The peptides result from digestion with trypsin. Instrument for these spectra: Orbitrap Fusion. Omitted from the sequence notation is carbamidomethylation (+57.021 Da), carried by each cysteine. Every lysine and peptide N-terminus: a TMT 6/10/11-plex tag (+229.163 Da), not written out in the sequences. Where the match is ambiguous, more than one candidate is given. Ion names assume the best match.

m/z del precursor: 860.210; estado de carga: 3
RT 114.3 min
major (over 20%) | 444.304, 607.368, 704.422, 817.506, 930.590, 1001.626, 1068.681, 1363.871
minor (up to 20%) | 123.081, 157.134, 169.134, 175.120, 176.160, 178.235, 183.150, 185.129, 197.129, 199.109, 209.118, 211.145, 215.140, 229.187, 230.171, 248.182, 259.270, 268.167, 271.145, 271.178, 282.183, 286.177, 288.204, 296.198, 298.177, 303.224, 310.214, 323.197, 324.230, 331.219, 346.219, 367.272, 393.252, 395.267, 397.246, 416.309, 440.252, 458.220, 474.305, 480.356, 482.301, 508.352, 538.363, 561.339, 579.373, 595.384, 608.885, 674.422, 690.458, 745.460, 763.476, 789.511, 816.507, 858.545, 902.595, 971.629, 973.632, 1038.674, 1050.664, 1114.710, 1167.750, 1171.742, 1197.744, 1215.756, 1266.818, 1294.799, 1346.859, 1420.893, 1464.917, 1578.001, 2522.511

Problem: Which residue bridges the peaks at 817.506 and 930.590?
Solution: The interval measures 113.084 and matches leucine or isoleucine (L/I), residue mass 113.084.

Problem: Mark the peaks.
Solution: 175.120 y1, 288.204 y2, 474.305 y4, 561.339 y5, 674.422 y6, 745.460 y7, 858.545 y8, 971.629 y9, 1068.681 y10, 1167.750 y11, 1266.818 y12, 1363.871 y13, 1464.917 y14, 1578.001 y15, 789.511 y15²⁺, 331.219 b1, 444.304 b2, 607.368 b3, 704.422 b4, 817.506 b5, 930.590 b6, 1001.626 b7, 1114.710 b8, 1215.756 b9, 271.178 y2-NH3, 1050.664 y10-H2O, 816.507 y16-NH3²⁺, 1197.744 b9-H2O, 1294.799 b10-H2O, 303.224 a1, 416.309 a2, 579.373 a3, 902.595 a6, 973.632 a7, 157.134 internal-LA-CO, 169.134 internal-PV-CO, 183.150 internal-PL-CO, 185.129 internal-LA, 197.129 internal-PV, 199.109 internal-TP, 211.145 internal-PL, 215.140 internal-IT, 268.167 internal-AIT-H2O, 286.177 internal-AIT, 296.198 internal-PVV, 298.177 internal-TPV, 310.214 internal-VPI, 324.230 internal-PLL, 393.252 internal-PVVP, 395.267 internal-PLLA, 397.246 internal-TPVV, 508.352 internal-PLLAI, 595.384 internal-PIIAIS, 230.171 whole tag

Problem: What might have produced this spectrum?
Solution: TLYPLLAITPVVPIIAISSVLR (confident)

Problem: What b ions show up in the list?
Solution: b1, b2, b3, b4, b5, b6, b7, b8 and b9.

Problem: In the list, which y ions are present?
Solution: y1, y2, y4, y5, y6, y7, y8, y9, y10, y11, y12, y13, y14 and y15.

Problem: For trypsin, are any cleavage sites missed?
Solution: Count: 0.